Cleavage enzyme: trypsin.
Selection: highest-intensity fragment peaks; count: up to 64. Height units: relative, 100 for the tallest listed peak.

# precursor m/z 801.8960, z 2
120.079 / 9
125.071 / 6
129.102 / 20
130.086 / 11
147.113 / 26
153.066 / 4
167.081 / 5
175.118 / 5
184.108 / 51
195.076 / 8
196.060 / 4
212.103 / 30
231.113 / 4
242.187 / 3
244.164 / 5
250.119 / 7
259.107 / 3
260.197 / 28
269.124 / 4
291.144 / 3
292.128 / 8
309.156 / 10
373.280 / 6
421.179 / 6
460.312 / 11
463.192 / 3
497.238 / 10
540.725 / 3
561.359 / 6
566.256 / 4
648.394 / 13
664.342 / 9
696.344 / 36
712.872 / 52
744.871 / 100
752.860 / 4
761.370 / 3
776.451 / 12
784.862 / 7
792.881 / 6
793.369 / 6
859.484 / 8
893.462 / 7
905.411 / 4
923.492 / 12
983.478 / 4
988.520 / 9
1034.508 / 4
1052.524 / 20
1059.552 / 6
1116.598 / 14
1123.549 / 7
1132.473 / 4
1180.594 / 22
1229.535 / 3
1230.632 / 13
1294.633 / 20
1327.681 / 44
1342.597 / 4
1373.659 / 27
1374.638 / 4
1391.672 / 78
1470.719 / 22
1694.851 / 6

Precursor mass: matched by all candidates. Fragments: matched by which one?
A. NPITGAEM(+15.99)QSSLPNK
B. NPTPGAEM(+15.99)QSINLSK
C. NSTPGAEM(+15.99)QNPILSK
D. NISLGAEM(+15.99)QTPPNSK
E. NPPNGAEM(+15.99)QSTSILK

E fits best. b and y ions matched to peaks: 6 for A, 5 for B, 3 for C, 2 for D and 16 for E.

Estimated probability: 99%
Peak assignments:
744.871  y(14)++
1391.672  y(13)
712.872  y(14)-CH4SO++
184.108  a(2)
1327.681  y(13)-CH4SO
696.344  y(13)++
212.103  b(2)
260.197  y(2)
1373.659  y(13)-H2O
147.113  y(1)
1470.719  y(14)-H2O
1180.594  y(11)
129.102  y(1)-H2O
1052.524  y(9)
1294.633  y(12)
648.394  y(6)
1230.632  y(12)-CH4SO
923.492  y(8)
776.451  y(7)
130.086  y(1)-NH3
460.312  y(4)
309.156  b(3)
664.342  y(13)-CH4SO++
292.128  b(3)-NH3
859.484  y(8)-CH4SO
195.076  b(2)-NH3
792.881  prec-H2O++
561.359  y(5)
793.369  prec-NH3++
373.280  y(3)
1034.508  y(9)-H2O
566.256  PPNGAE internal
269.124  PNG internal
1374.638  y(13)-NH3
291.144  b(3)-H2O
463.192  b(5)-NH3
242.187  y(2)-H2O